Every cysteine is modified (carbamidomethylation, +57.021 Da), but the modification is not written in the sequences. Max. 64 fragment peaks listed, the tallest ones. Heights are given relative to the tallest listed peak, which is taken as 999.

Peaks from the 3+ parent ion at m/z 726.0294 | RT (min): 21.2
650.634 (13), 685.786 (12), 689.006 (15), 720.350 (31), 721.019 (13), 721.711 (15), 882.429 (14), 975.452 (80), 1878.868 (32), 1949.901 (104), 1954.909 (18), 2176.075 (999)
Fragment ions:
| m/z | ion |
|---|---|
| 882.429 | y17++ |
| 1878.868 | y18 +D |
| 1949.901 | y19 +A |
| 975.452 | y19++ |
| 720.350 | precursor-NH3+++ |
| 2176.075 | precursor |
Sequence: ILADSGIAIIPADNLDEAAQK, carrying a calcium ion in place of two protons (+37.947 Da) at an undetermined site - outside chance
Observed mass: 2175.066 Da

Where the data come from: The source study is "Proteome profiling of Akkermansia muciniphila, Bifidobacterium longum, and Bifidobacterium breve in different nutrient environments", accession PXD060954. The origin of the sample is Akkermansia muciniphila ATCC BAA-835. For digestion, trypsin was used. Recorded on timsTOF Pro.